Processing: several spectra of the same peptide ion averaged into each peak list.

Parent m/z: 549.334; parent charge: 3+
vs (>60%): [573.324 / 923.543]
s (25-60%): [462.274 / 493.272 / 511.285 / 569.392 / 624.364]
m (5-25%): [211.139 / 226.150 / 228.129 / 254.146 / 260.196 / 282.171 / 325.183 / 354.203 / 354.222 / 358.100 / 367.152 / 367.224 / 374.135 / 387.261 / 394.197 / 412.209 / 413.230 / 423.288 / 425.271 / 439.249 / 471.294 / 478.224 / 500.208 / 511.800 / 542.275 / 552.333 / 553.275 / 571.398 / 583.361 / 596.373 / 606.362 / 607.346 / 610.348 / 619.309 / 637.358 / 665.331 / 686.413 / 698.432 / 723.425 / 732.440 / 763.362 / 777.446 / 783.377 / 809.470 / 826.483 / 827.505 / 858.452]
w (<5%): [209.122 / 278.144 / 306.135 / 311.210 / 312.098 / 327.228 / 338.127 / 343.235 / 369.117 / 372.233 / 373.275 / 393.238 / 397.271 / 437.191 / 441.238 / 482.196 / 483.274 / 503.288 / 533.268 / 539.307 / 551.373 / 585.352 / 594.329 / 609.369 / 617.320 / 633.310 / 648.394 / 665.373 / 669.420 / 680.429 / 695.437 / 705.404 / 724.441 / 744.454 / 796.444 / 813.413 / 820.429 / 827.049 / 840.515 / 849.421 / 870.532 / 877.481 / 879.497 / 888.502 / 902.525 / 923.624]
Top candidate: PGVASVLVPQEPVLLK (confidence 0.99)
Modifications: none
Matched intensity: 51%
Bonds covered: 11 of 15
Residues the ladder does not order: P1-V3, P12-V13, L15-K16
Marked peaks: a3 226.150, internal GVA 228.129, b3 254.146, y2 260.196, b4 325.183, y3 373.275, b5-H2O 394.197, b5 412.209, internal PVLL 423.288, internal EPVL 439.249, y8²⁺ 462.274, b6-H2O 493.272, y9-NH3²⁺ 503.288, b6 511.285, y9²⁺ 511.800, y5 569.392, a7 596.373, b7-H2O 606.362, y11-NH3²⁺ 609.369, b7 624.364, y6-H2O 680.429, a8 695.437, y6 698.432, b8-H2O 705.404, b8 723.425, y7-NH3 809.470, y7 826.483, y8 923.543

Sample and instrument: Organism(s): Zea mays. Spectra were acquired by CID fragmentation.